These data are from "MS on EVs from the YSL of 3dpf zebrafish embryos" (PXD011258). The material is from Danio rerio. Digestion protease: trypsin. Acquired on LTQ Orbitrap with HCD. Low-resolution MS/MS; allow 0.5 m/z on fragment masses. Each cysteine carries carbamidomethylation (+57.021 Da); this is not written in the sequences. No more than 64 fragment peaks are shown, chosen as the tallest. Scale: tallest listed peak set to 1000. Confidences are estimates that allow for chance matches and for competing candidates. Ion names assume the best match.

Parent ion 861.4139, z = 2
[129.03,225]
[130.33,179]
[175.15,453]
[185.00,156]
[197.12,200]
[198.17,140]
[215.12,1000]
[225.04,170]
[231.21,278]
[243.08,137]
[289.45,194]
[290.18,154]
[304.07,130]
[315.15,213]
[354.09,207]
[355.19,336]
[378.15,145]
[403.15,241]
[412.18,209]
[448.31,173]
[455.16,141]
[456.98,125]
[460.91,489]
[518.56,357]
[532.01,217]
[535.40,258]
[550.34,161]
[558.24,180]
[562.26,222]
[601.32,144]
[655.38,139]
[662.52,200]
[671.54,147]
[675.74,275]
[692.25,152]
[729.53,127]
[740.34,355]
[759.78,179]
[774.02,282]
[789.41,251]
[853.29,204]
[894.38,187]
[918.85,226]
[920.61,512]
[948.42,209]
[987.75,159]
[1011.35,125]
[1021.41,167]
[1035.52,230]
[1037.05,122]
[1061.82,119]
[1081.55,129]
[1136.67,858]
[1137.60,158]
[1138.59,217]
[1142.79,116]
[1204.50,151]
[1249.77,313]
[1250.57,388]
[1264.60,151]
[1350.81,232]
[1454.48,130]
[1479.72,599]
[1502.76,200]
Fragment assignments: y_1 +R 175.15, y_2 +D 290.18, y_3 +L 403.15, y_6 +KEE 789.41, y_7 +M 920.61, y_7^2 460.91, y_8 +D 1035.52, y_8^2 518.56, y_9 +T 1136.67, y_10 +L 1249.77, y_11 +T 1350.81, y_12 +E 1479.72, y_12^2 740.34, b_2 +EL 243.08, b_2-H2O 225.04, b_3-H2O 354.09, b_4-H2O 455.16, a_2 215.12, a_5 558.24, y_9 iso1 1137.60
Top candidate: ELETLTDMKEELDR
Match probability: 0.99
Precursor mass error: -3.3 ppm | Intensity explained: 46% | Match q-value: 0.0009 | Protein: Myosin-9 isoform X1 (myh9b, A0AC58J082) | Measured neutral mass: 1720.813 Da | Order taken from the database: E1-L2, K9-E11